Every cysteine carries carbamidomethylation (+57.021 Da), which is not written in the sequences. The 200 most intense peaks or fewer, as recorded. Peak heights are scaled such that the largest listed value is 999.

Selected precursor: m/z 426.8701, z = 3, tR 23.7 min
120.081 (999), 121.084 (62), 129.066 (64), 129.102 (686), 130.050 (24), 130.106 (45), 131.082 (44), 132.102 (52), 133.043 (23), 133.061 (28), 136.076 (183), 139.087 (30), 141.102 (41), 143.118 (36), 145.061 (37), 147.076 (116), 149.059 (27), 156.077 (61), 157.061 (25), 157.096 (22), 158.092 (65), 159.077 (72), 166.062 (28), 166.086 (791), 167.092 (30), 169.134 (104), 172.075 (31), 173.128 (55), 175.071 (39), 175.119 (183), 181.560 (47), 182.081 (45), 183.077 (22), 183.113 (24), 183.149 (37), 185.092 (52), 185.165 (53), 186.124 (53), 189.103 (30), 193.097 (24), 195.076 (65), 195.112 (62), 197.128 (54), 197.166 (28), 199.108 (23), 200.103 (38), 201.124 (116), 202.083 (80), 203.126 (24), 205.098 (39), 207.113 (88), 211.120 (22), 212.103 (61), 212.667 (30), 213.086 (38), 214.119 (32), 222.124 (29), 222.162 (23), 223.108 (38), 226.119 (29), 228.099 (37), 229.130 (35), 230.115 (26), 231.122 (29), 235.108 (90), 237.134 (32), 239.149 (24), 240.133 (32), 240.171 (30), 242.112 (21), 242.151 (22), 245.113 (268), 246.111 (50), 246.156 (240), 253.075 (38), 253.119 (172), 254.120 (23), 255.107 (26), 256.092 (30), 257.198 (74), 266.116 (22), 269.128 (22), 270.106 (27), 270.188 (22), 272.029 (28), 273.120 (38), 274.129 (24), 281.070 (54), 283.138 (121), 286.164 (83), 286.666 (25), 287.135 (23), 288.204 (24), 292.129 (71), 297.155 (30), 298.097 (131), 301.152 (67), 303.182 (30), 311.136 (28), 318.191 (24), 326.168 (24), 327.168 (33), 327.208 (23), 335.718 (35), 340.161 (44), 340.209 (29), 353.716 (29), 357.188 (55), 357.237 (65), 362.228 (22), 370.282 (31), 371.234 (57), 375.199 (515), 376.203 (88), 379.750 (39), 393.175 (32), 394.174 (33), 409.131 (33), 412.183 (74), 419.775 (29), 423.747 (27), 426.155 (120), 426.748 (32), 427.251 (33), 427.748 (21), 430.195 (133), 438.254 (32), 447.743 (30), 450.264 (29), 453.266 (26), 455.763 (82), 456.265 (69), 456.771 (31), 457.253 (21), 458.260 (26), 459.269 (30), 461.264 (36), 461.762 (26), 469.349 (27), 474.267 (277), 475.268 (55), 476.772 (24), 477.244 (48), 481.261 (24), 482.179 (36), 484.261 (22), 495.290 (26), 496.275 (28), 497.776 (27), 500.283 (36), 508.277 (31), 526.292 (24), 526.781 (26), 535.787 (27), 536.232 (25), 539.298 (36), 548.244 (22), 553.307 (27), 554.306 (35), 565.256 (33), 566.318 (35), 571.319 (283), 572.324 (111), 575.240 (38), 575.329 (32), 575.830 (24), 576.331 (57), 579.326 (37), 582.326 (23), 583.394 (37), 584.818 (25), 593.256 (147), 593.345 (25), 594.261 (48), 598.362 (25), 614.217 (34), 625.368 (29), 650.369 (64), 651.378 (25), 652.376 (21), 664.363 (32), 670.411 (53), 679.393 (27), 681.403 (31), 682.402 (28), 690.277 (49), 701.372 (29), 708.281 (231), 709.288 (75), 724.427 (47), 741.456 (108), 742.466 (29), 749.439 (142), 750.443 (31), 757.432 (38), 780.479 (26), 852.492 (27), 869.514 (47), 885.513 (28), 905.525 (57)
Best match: DGKEYDPVEAR
Confidence: 99%
Lower-ranked matches: none close
Modified residues: none
Calculated mass: 1277.5888 Da
Cleavages seen: 8 of 10
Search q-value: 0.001
From protein: Microtubule-associated protein RP/EB family member 2 (MAPRE2, Q15555)
Protein positions: 163-173
Measured neutral mass: 1277.588 Da
Peak assignments: 136.076 -> immonium Y, 145.061 -> a2, 158.092 -> y1-17, 175.119 -> y1, 229.130 -> y2-17, 246.156 -> y2, 283.138 -> b3-18, 286.164 -> y5^2, 286.666 -> y5^2 13C, 301.152 -> b3, 357.188 -> y3-18, 375.199 -> y3, 376.203 -> y3 13C, 412.183 -> b4-18, 430.195 -> b4, 474.267 -> y4, 475.268 -> y4 13C, 536.232 -> int KEYD, 553.307 -> y5-18, 571.319 -> y5, 572.324 -> y5 13C, 593.256 -> b5, 594.261 -> b5 13C, 690.277 -> b6-18, 708.281 -> b6, 709.288 -> b6 13C

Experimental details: Species of origin: Homo sapiens. Digestion enzyme: chymotrypsin. Note that the data were acquired on Orbitrap Eclipse with HCD fragmentation.